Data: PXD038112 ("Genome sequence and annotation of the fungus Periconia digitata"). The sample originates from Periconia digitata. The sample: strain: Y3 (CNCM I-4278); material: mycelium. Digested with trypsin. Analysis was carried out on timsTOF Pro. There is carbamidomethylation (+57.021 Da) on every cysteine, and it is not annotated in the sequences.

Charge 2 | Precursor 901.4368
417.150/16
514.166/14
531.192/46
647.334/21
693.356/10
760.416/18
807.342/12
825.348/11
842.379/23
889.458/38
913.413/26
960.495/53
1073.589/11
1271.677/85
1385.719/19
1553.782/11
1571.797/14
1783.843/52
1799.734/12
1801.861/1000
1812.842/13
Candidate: ACGQNPTLAEITELER
Match confidence: 90%
Lower-ranked matches: none
Chemical formula: C74H124N22O28S; Precursor error: -4.8 ppm; Backbone bonds with an ion: 7 of 15; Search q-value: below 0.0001; From protein: Calmodulin (PDIGIT_LOCUS8672, A0A9W4UFP1); Position in protein: 32-47; Organism: Periconia digitata; Measured neutral mass: 1800.859 Da; Order taken from the database: A1-Q4, P6-T7, T12-R16
Identified fragments: 647.33 = y5, 760.42 = y6, 889.46 = y7, 960.50 = y8, 1073.59 = y9, 1271.68 = y11, 1385.72 = y12, 693.36 = y12++, 417.15 = b4, 531.19 = b5, 842.38 = b8, 913.41 = b9, 1553.78 = y14-NH3, 514.17 = b5-NH3, 825.35 = b8-NH3, 1801.86 = precursor